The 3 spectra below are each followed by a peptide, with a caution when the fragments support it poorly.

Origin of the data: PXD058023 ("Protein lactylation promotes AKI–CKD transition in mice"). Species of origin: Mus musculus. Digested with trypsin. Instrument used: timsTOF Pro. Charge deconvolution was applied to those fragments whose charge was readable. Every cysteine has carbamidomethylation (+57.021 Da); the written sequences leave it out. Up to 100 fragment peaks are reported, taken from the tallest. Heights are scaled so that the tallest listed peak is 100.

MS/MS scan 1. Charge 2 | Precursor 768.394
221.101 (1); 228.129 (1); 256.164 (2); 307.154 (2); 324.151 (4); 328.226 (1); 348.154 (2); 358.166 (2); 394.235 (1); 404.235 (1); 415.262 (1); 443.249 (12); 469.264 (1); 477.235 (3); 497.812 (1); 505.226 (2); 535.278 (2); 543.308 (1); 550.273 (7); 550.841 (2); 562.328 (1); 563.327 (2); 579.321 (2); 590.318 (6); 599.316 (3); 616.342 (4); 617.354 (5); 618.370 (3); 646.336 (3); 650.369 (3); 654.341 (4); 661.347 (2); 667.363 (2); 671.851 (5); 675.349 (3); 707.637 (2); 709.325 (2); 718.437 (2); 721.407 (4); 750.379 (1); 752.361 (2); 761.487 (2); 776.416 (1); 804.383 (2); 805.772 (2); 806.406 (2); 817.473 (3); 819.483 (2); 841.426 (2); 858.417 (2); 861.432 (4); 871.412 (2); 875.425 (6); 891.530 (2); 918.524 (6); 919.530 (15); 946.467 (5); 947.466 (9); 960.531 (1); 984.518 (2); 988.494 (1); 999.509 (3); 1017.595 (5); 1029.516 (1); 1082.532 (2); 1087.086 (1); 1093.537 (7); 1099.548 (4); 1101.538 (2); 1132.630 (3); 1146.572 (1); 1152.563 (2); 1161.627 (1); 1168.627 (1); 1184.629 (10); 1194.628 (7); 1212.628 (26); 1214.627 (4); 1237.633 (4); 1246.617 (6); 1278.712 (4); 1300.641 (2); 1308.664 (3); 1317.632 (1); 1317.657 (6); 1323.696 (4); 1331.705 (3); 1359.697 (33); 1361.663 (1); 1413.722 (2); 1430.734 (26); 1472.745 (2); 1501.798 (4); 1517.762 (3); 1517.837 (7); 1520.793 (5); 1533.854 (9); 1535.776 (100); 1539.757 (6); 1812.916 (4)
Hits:
- LDK[hydroxyisobutyryl]FAAEHTIFAS (0.90)
Formula: C71H106N16O22
Ion assignments: precursor (1535.78); b11 (1359.70); b10 (1212.63); b12 (1430.73); b3 (443.25); a10 (1184.63); y10 (1093.54); b9 2+ (550.27); b10-H2O (1194.63); y8 (875.43); b4 (590.32); y9 (946.47); b11-NH3 2+ (671.85); y11 2+ (654.34); b7 (861.43); b9 (1099.55); y3 (324.15); a11 (1331.71); DK[hydroxyisobutyryl]F internal (477.24); y6 (675.35); y7 (804.38); b12-NH3 (1413.72); b5 (661.35); b9-NH3 (1082.53); a4 (562.33); a3 (415.26)

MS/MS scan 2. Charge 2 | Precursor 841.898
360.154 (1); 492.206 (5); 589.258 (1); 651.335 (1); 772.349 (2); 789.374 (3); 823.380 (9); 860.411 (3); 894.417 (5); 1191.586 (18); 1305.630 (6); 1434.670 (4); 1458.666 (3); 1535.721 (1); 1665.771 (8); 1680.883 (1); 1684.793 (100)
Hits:
- FTENPK[Lactyl]AGDEFVEK (0.75)
Ion assignments: y10 (1191.59); y7 (823.38); y11 (1305.63); y8 (894.42); b4 (492.21); y12 (1434.67); b7 (860.41); b6 (789.37); b6-NH3 (772.35); y13 (1535.72); b3-H2O (360.15); y5 (651.34); b5 (589.26)

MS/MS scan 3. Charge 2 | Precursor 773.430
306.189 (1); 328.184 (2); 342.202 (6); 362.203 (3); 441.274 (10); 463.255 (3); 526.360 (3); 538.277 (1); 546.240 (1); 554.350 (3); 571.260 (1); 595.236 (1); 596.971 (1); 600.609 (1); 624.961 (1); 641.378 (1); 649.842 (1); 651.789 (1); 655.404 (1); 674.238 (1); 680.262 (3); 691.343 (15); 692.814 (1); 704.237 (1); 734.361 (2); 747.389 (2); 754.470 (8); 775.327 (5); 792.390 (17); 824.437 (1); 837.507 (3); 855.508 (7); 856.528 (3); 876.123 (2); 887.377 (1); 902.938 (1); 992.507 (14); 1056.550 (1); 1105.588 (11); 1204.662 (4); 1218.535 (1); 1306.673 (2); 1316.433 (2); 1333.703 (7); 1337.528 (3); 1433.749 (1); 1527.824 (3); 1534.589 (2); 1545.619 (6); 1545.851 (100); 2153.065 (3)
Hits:
- LVEVIK[Lactyl]TPMTSQK (0.75)
Ion assignments: precursor (1545.85); y7 (792.39); y6 (691.34); y8 (992.51); y9 (1105.59); b4 (441.27); b6 (754.47); y11 (1333.70); b3 (342.20); y10 (1204.66); b5 (554.35); y3 (362.20); b7-H2O (837.51); y4 (463.26); a5 (526.36); VEV internal (328.18)